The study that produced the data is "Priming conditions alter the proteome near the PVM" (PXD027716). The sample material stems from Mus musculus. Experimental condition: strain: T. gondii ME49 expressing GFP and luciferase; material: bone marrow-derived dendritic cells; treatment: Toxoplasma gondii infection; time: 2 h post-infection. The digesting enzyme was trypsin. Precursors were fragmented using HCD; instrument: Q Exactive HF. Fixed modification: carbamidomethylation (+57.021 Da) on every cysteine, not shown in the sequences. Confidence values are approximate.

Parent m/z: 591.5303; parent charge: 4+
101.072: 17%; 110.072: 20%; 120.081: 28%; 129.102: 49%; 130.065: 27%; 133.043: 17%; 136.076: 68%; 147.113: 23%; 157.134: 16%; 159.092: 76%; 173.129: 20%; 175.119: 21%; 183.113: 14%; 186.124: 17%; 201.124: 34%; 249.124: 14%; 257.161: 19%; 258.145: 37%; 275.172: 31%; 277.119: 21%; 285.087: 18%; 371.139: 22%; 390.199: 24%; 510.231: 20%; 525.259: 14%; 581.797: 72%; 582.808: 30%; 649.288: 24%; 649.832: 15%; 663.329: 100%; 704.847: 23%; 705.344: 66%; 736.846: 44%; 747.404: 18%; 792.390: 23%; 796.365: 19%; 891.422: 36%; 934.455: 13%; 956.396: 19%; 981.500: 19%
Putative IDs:
1. KDEHKPQGELYM(+15.99)WDSIDQK 99%
Modified residues: oxidation on M12
Chemical formula: C103H155N27O35S
Monoisotopic mass: 2362.0900 Da
Precursor error: +0.9 ppm
Bonds covered: 9 of 18
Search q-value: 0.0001
From protein: 1-phosphatidylinositol 4,5-bisphosphate phosphodiesterase gamma-2 (Plcg2, Q8CIH5)
Position in protein: 472-490
Precursor neutral mass: 2362.092 Da
Matched peaks:
101.072: 17% imm(Q); 110.072: 20% imm(H); 120.081: 28% none; 129.102: 49% y1-H2O; 130.065: 27% none; 133.043: 17% none; 136.076: 68% imm(Y); 147.113: 23% y1; 157.134: 16% none; 159.092: 76% imm(W); 173.129: 20% int(SI-CO); 175.119: 21% none; 183.113: 14% int(SI-H2O); 186.124: 17% none; 201.124: 34% int(SI); 249.124: 14% none; 257.161: 19% y2-H2O; 258.145: 37% y2-NH3; 275.172: 31% y2; 277.119: 21% none; 285.087: 18% none; 371.139: 22% none; 390.199: 24% y3; 510.231: 20% b4; 525.259: 14% b9++; 581.797: 72% b10++; 582.808: 30% none; 649.288: 24% y10-NH3++; 649.832: 15% none; 663.329: 100% b11++; 704.847: 23% none; 705.344: 66% y6; 736.846: 44% b12++; 747.404: 18% none; 792.390: 23% none; 796.365: 19% none; 891.422: 36% y7; 934.455: 13% none; 956.396: 19% none; 981.500: 19% none